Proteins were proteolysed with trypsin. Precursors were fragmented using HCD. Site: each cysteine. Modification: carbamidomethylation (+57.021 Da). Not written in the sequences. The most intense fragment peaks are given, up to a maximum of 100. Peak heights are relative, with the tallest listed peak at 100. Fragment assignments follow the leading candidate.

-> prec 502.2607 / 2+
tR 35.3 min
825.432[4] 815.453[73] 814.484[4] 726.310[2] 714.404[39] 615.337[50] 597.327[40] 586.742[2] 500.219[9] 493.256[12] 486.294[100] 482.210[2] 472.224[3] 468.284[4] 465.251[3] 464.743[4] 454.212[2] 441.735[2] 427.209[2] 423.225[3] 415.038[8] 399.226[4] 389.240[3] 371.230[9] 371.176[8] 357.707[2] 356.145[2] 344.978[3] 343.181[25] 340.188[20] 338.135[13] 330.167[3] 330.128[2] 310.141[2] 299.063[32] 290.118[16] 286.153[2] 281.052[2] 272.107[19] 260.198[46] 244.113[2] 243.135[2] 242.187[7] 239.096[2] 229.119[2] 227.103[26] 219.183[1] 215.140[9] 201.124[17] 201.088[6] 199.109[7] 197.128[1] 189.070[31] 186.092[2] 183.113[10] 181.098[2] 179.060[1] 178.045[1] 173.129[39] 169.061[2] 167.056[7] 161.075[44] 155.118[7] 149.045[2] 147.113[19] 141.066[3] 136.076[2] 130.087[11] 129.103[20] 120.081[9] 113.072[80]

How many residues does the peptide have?
Number of residues: 9.

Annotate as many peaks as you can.
y1 at 147.11, y2 at 260.20, y3 at 389.24, y4 at 486.29, y5 at 615.34, y6 at 714.40, y6²⁺ at 357.71, y7 at 815.45, b2 at 189.07, b3 at 290.12, y1-H2O at 129.10, y1-NH3 at 130.09, y2-H2O at 242.19, y3-H2O at 371.23, y4-H2O at 468.28, y5-H2O at 597.33, y7-H2O²⁺ at 399.23, y8-H2O²⁺ at 464.74, b3-H2O at 272.11, b4-H2O at 371.18, b5-H2O at 500.22, b7-H2O at 726.31, a2 at 161.08, precursor-H2O²⁺ at 493.26, int TV-CO at 173.13, int TV-H2O at 183.11, int Q[Deamidated]P-CO at 199.11, int TV at 201.12, int EL-CO at 215.14, int Q[Deamidated]P at 227.10, int VQ[Deamidated] at 229.12, int EL at 243.14, int TVQ[Deamidated] at 330.17, int Q[Deamidated]PE-H2O at 338.14, int PEL at 340.19, int Q[Deamidated]PE at 356.15

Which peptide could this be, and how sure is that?
GMTVQ[Deamidated]PELK
Reliability: very high

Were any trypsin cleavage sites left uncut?
It has none.

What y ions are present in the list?
y1, y2, y3, y4, y5, y6 and y7.